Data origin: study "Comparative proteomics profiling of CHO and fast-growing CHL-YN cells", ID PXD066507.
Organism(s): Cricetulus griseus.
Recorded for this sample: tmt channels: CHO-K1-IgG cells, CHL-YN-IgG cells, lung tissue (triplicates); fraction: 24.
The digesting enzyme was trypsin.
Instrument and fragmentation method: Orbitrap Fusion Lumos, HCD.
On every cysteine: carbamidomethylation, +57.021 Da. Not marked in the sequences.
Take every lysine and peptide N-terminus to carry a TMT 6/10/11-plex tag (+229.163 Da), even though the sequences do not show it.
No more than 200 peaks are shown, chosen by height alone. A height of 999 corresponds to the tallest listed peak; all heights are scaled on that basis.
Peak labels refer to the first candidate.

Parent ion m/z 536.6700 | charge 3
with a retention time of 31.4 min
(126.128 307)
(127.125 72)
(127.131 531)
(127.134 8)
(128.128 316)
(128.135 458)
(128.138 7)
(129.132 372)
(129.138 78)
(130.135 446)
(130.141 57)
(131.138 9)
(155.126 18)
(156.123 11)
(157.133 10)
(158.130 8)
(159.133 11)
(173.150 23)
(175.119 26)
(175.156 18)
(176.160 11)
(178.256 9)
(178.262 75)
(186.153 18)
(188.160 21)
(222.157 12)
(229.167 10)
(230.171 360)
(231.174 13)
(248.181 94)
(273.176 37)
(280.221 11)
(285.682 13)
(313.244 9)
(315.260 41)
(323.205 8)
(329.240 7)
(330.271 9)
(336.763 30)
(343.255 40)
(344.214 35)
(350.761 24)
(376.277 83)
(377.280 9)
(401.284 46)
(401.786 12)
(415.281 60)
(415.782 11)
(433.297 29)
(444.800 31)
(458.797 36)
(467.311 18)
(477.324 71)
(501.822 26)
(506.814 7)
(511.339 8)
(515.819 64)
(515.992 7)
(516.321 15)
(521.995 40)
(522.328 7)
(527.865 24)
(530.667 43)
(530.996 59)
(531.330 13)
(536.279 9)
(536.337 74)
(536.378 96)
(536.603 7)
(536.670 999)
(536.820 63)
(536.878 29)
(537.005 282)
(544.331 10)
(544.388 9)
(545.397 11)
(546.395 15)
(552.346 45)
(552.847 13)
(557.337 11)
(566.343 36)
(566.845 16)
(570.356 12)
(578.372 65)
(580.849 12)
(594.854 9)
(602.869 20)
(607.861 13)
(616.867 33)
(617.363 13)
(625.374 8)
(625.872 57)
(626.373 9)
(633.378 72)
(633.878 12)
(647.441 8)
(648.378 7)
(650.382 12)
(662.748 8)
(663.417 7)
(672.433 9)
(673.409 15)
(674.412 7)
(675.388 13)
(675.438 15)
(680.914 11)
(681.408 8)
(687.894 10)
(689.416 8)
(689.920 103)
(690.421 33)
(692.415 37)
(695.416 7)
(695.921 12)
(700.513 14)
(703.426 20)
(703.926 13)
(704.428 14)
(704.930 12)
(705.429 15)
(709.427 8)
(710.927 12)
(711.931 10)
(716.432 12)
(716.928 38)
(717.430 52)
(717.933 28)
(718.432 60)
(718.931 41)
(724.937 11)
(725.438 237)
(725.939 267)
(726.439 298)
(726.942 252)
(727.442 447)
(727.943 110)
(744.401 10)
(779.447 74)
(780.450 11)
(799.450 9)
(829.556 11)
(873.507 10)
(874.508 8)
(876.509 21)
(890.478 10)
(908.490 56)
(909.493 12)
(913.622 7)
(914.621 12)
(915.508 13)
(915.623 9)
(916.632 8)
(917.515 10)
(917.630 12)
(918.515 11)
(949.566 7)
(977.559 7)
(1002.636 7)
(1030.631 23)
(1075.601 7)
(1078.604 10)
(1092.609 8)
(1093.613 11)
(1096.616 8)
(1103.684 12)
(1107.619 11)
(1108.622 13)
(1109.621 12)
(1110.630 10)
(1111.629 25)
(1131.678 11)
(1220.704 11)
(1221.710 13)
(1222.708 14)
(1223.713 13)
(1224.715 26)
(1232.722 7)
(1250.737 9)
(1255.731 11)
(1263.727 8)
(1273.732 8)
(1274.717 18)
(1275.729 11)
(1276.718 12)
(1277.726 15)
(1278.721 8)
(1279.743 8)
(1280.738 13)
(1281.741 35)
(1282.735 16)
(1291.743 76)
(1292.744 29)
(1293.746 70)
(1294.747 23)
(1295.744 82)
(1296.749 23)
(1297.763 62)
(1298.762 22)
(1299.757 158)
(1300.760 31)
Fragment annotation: 376.28 is y1+ | 477.32 is y2+ | 578.37 is y3+ | 692.42 is y4+ | 779.45 is y5+ | 908.49 is y6+ | 633.38 is y7++ | 343.26 is b1+ | 700.51 is b2+ | 350.76 is b2++ | 829.56 is b3+ | 415.28 is b3++ | 458.80 is b4++ | 1030.63 is b5+ | 515.82 is b5++ | 1131.68 is b6+ | 566.34 is b6++ | 1232.72 is b7+ | 616.87 is b7++ | 675.39 is y4-NH3+ | 890.48 is y6-H2O+ | 506.81 is b5-H2O++ | 557.34 is b6-H2O++ | 607.86 is b7-H2O++ | 315.26 is a1+ | 1002.64 is a5+ | 1103.68 is a6+ | 530.67 is prec-H2O+++ | 531.00 is prec-NH3+++ | 536.67 is prec+++ | 230.17 is intact tag | 126.13 is tag reporter | 127.13 is tag reporter | 127.13 is tag reporter | 127.13 is tag reporter | 128.13 is tag reporter | 128.14 is tag reporter | 128.14 is tag reporter | 129.13 is tag reporter | 129.14 is tag reporter | 130.14 is tag reporter | 130.14 is tag reporter | 131.14 is tag reporter | 231.17 is intact tag 13C | 377.28 is y1+ 13C | 415.78 is b3++ 13C | 516.32 is b5++ 13C | 531.33 is prec-NH3+++ 13C | 537.01 is prec+++ 13C | 566.85 is b6++ 13C | 617.36 is b7++ 13C | 633.88 is y7++ 13C | 780.45 is y5+ 13C | 909.49 is y6+ 13C
First choice: LKESNTTK
Probability correct: 99%
Competing matches: -
Modifications: only the fixed ones; Formula: C62[13C]12H129N14[15N]3O21; Backbone bonds with an ion: 7 of 7; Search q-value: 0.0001; Source protein: Nucleoprotein TPR (Tpr, A0A8C2MUJ2); Organism: Cricetulus griseus; Order not shown by the fragments: none